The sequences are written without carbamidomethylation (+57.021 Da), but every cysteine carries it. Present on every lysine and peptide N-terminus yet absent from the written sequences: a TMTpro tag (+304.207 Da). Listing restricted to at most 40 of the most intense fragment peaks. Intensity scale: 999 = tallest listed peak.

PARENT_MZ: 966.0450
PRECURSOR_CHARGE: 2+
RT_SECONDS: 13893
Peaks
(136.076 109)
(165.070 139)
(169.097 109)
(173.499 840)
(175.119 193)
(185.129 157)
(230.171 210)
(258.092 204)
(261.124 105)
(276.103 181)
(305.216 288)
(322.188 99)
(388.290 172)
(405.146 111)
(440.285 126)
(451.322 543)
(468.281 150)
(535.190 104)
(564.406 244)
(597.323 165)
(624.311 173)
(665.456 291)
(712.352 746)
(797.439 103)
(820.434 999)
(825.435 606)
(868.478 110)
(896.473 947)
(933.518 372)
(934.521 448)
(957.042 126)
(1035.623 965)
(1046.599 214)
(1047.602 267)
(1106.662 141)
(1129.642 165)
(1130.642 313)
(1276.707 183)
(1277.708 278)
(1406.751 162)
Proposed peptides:
- YEDLAPCITLK (99%)
PTMs: only the fixed ones; Theoretical neutral mass: 1930.0731 Da; Explained intensity: 52%; Bonds covered: 8 of 10; Neutral mass: 1930.075 Da; Order not shown by the fragments: P6-I8
Annotated peaks: 136.076 = immonium Y, 169.097 = internal-AP, 185.129 = internal-LA, 258.092 = internal-PC, 305.216 = whole tag, 440.285 = a1, 451.322 = y1, 468.281 = b1, 564.406 = y2, 597.323 = b2, 665.456 = y3, 712.352 = b3, 797.439 = a4, 825.435 = b4, 868.478 = a5, 896.473 = b5, 957.042 = p-H2O^2, 1035.623 = y6, 1106.662 = y7

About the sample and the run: Species sampled: Mus musculus. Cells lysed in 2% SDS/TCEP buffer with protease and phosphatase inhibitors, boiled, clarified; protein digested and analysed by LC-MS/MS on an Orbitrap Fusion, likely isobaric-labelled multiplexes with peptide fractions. Peptides were produced with trypsin as the protease. The instrument in this experiment was Orbitrap Fusion; ions were fragmented by HCD.